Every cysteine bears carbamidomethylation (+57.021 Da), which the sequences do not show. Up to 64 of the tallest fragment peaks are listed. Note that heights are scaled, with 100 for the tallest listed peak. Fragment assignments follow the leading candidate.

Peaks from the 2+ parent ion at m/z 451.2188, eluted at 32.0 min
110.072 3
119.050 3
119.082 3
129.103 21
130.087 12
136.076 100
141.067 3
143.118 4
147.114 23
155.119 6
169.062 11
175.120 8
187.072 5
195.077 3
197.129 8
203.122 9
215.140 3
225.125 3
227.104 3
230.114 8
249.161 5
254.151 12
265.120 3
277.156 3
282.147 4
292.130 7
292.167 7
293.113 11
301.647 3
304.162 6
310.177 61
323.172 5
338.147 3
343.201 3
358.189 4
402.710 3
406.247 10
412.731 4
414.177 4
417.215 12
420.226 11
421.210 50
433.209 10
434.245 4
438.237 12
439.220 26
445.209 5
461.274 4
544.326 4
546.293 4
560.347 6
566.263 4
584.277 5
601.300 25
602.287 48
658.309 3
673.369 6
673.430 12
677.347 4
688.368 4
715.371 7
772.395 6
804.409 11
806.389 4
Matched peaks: y1 (147.11) | y2 (310.18) | y3 (439.22) | y4 (602.29) | y4^2 (301.65) | y5 (715.37) | y5^2 (358.19) | y6 (772.40) | b2 (187.07) | y1-H2O (129.10) | y1-NH3 (130.09) | y2-H2O (292.17) | y3-H2O (421.21) | y4-H2O (584.28) | b2-H2O (169.06) | b3-H2O (282.15) | b4-H2O (445.21) | internal LY-CO (249.16) | internal YQ[Deamidated]-CO (265.12) | internal LY (277.16) | internal YQ[Deamidated] (293.11) | Y immonium (136.08)
Best hit: EGLYQ[Deamidated]YK
Match probability: 99%
Modified residues: deamidation on Q5
Mass error: +0.2 ppm
Explained intensity: 61%
Protein: Eukaryotic translation initiation factor 3 subunit A (EIF3A, Q14152)
Protein's organism: Homo sapiens
Order taken from the database: none

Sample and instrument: Biological source: Homo sapiens. Proteolysis: trypsin. Note that fragmentation was by HCD.